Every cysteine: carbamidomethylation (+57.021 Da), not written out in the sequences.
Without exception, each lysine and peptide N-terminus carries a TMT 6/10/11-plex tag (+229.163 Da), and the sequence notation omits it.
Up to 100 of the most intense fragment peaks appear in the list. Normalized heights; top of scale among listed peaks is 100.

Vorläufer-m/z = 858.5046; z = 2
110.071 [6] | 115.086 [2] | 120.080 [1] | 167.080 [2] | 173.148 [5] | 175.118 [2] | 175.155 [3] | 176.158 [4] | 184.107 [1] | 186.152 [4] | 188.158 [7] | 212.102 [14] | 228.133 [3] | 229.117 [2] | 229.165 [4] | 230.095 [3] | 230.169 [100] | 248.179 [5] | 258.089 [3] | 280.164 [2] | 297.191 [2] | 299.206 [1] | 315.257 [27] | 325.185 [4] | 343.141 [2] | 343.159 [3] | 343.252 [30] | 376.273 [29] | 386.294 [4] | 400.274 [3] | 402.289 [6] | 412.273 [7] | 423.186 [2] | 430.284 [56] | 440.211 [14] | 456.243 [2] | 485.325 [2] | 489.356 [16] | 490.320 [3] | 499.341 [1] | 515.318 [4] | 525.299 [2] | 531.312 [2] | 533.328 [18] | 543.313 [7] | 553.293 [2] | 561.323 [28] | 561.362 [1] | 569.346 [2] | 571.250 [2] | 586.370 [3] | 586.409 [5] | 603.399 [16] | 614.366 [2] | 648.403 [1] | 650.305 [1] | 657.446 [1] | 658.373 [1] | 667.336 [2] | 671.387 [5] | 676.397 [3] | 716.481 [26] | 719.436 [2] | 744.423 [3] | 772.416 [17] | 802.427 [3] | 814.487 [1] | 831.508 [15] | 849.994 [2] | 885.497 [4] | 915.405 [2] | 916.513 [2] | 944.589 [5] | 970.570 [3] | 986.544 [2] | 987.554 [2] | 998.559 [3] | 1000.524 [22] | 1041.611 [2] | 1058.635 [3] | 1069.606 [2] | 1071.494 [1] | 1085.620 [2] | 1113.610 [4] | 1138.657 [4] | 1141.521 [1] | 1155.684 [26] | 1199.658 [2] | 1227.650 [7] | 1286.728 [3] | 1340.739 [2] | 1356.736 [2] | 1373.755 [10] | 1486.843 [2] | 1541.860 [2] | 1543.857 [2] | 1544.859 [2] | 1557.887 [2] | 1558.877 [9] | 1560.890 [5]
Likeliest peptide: ISMPNIDLNLK - confident
PTMs: only the fixed ones | Error: -6.5 ppm | Explained intensity: 79% | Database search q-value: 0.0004 | Precursor neutral mass: 1714.995 Da | Stretches of unproven order: none
Peak identities: [(184.107, "int. PN-CO"), (212.102, "int. PN"), (228.133, "int. NI"), (229.117, "int. ID"), (230.169, "intact tag"), (315.257, "a1"), (325.185, "int. PNI"), (343.141, "int. MPN"), (343.159, "int. NID"), (343.252, "b1"), (376.273, "y1"), (402.289, "a2"), (412.273, "b2-H2O"), (430.284, "b2"), (440.211, "int. PNID"), (456.243, "int. NIDL"), (489.356, "y2"), (533.328, "a3"), (543.313, "b3-H2O"), (553.293, "int. PNIDL"), (561.323, "b3"), (569.346, "y8-H2O^2"), (586.370, "y3-NH3"), (603.399, "y3"), (658.373, "b4"), (667.336, "int. PNIDLN"), (716.481, "y4"), (744.423, "a5"), (772.416, "b5"), (814.487, "y5-NH3"), (831.508, "y5"), (849.994, "p-NH3^2"), (885.497, "b6"), (944.589, "y6"), (1000.524, "b7"), (1041.611, "y7-NH3"), (1058.635, "y7"), (1085.620, "a8"), (1113.610, "b8"), (1138.657, "y8-NH3"), (1155.684, "y8"), (1199.658, "a9"), (1227.650, "b9"), (1286.728, "y9"), (1340.739, "b10"), (1356.736, "y10-NH3"), (1373.755, "y10")]

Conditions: The peptides result from digestion with trypsin. Fragmentation: HCD.